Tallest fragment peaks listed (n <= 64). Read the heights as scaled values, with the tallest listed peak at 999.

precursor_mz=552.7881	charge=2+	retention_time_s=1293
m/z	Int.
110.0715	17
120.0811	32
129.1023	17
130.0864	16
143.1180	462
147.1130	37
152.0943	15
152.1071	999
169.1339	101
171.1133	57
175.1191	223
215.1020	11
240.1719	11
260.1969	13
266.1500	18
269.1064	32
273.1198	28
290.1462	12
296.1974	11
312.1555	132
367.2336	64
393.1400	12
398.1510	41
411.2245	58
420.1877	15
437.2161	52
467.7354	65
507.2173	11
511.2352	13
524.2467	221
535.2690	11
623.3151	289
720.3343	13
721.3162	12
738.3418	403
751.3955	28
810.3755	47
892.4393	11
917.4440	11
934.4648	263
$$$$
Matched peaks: 175.1191: y(1)+ +R | 290.1462: y(2)+ +D | 437.2161: y(3)+ +F | 524.2467: y(4)+ +S | 623.3151: y(5)+ +V | 738.3418: y(6)+ +D | 934.4648: y(7)+ +K[Crotonyl] | 467.7354: y(7)++ | 171.1133: b(2)+ +GI | 367.2336: b(3)+ +K[Crotonyl] | 273.1198: y(2)-NH3+ | 420.1877: y(3)-NH3+ | 507.2173: y(4)-NH3+ | 720.3343: y(6)-H2O+ | 721.3162: y(6)-NH3+ | 917.4440: y(7)-NH3+ | 143.1180: a(2)+ | 215.1020: internal DV | 312.1555: internal K[Crotonyl]D | 411.2245: internal K[Crotonyl]DV | 120.0811: Imm-F
Hits: {"GIK[Crotonyl]DVSFDR": 0.99}
Precursor error: +0.5 ppm
Share of listed intensity explained: 63%
Backbone bonds with an ion: 7 of 8
Observed mass: 1103.562 Da
Stretches of unproven order: G1-I2

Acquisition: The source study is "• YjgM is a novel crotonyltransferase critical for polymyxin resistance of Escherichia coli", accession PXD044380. The origin of the sample is Escherichia coli. The study asks whether lysine crotonylation occurs in Escherichia coli and how the crotonyltransferase YjgM affects polymyxin resistance through crotonylation of PmrA. Crotonylated peptides were enriched from whole-cell protein digests and analysed by LC-MS/MS. Only one wild-type run is deposited here. The sample: material: whole-cell protein; genotype: wild type; extract: crotonyl-lysine peptide enrichment. Protease for the digest: trypsin. Note that the data were acquired on Q Exactive with HCD fragmentation.